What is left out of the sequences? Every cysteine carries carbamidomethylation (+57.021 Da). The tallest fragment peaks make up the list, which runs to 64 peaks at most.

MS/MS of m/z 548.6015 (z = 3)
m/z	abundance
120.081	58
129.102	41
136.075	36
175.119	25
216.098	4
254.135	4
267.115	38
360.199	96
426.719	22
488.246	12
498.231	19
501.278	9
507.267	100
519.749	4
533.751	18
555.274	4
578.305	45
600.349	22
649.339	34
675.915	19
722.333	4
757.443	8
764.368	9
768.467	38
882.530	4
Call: (-17.03)-QALDKHGFDAAFGGAR [90%]
PTMs: cyclisation to pyroglutamate on the N-terminus; Molecular formula: C73H106N22O22; Monoisotopic mass: 1642.7852 Da; Error: -1.5 ppm; Share of listed intensity explained: 61%; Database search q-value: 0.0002; Protein match: Sulfate adenylyltransferase subunit 2 (cysD, Q88NA9); Species: Pseudomonas putida; Precursor neutral mass: 1642.783 Da; Order not fixed by the main ion series: Q1-F8, G13-A15
Explained peaks:
120.08 imm(F)
175.12 y1
254.14 y5++
360.20 y4
498.23 b9++
507.27 y5
533.75 b10++
578.31 y6
649.34 y7
764.37 y8

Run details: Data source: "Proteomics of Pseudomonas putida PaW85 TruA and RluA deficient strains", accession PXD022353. Sampled organism(s): Pseudomonas putida KT2440. The proteins were cleaved with trypsin. Measurements were performed with LTQ Orbitrap XL as the instrument.